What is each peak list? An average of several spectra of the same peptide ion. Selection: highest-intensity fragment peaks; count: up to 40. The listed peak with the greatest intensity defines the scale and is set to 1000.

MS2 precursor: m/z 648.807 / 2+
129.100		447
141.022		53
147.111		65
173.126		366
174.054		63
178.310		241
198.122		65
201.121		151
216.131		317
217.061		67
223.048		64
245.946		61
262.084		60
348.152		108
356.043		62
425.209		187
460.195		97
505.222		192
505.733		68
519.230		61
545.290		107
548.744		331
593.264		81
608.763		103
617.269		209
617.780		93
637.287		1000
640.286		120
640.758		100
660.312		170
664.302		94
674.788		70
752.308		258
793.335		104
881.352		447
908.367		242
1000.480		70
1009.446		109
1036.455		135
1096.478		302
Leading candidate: SLSKEDPDYSR
Chance of being right: 99%
Alternative assignments: none in contention
Mods: none
Formula: C54H85N15O22
Calculated mass: 1295.5994 Da
Intensity explained: 61%
Backbone bonds with an ion: 6 of 10
Protein: Putative transposon gamma-delta 80.3 kDa protein (tnpX, Q00042)
Organism: Escherichia coli
Matched peaks: 637.29 y5 | 881.35 y7 | 173.13 a2 | 548.74 y9++ | 216.13 int(SK) | 1096.48 y9 | 752.31 y6 | 505.22 y8++ | 425.21 y3 | 660.31 b6 | 201.12 b2 | 640.29 prec-NH3++ | 1009.45 y8 | 545.29 b5 | 460.20 int(SKED) | 198.12 int(SK-H2O)

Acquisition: The analysed material came from Escherichia coli. Fragmentation method: HCD.